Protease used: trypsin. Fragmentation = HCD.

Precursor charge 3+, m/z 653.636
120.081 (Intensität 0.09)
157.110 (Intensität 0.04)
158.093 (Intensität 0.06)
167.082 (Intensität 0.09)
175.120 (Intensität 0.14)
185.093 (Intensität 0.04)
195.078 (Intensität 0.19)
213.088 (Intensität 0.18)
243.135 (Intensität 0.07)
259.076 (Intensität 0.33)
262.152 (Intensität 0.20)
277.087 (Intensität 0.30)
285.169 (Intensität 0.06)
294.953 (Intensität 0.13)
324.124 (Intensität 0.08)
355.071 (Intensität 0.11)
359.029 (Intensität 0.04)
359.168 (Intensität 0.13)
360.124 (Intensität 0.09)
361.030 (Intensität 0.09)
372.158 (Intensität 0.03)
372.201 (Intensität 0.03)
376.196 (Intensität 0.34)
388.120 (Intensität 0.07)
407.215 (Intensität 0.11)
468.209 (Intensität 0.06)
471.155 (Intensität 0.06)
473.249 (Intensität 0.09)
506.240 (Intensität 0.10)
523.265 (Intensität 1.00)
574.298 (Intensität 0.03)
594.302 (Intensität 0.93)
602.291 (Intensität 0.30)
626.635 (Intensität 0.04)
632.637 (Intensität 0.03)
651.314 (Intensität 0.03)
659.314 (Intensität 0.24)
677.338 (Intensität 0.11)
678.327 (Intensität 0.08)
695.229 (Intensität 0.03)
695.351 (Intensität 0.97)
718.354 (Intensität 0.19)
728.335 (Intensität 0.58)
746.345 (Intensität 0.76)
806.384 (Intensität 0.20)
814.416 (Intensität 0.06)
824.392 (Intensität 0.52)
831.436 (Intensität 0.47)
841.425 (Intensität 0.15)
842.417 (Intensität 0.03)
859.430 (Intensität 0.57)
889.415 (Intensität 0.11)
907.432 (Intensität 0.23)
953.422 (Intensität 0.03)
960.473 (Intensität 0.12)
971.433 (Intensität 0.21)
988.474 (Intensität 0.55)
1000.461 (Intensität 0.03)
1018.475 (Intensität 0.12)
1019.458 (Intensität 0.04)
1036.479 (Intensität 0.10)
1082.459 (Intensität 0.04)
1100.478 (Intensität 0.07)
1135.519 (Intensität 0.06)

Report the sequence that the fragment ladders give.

In neutral form, the 3+ precursor at m/z 653.636 has a mass of 1957.886 Da.

y series, read from the C-terminus, starting from water plus a proton (19.018):
y1 175.120: +156.102 = R
y2 262.152: +87.032 = S
y3 376.196: +114.044 = N
y4 523.265: +147.069 = F
y5 594.302: +71.037 = A
y6 695.351: +101.049 = T
y7 824.392: +129.041 = E
y8 971.433: +147.041 = M(+15.99)
y9 1100.478: +129.045 = E
From the last y ion to the intact peptide (MH+): 858.42 = a gap, left open

Start at 1.007 (a proton) and follow the b series from the N-terminus:
b2 285.169: +284.162 = perhaps Q + R (order unknown)
b3 372.201: +87.032 = S
b4 473.249: +101.048 = T
b5 602.291: +129.042 = E
b6 659.314: +57.023 = G
b7 746.345: +87.031 = S
b8 859.430: +113.085 = L/I
b9 988.474: +129.044 = E
b10 1135.519: +147.045 = M(+15.99)

Putting the steps together: <gap 284.162>STEGSLEM(ox)ETAFNSR. This is not a full sequence. Leu and Ile weigh the same, so both are written L.

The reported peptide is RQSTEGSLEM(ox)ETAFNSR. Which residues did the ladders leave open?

RQ accounts for the 284.162 gap (calc. 284.160).
The whole peptide comes to 1957.880 Da, against 1957.886 measured.

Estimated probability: 0.99
Fragment matches: imm. F (120.081) | y1-H2O (157.110) | y1-NH3 (158.093) | y1 (175.120) | internal LE (243.135) | internal EM(ox)-H2O (259.076) | y2 (262.152) | internal EM(ox) (277.087) | b2 (285.169) | y3-NH3 (359.168) | b3 (372.201) | y3 (376.196) | b4 (473.249) | y4-NH3 (506.240) | y4 (523.265) | a5 (574.298) | y5 (594.302) | b5 (602.291) | b6 (659.314) | y6-H2O (677.338) | y6-NH3 (678.327) | y6 (695.351) | a7 (718.354) | b7-H2O (728.335) | b7 (746.345) | y7-H2O (806.384) | y7 (824.392) | a8 (831.436) | b8-H2O (841.425) | b8 (859.430) | y8-CH4SO (907.432) | y8-H2O (953.422) | a9 (960.473) | y8 (971.433) | b9 (988.474) | y9-CH4SO (1036.479) | y9-H2O (1082.459) | y9 (1100.478) | b10 (1135.519)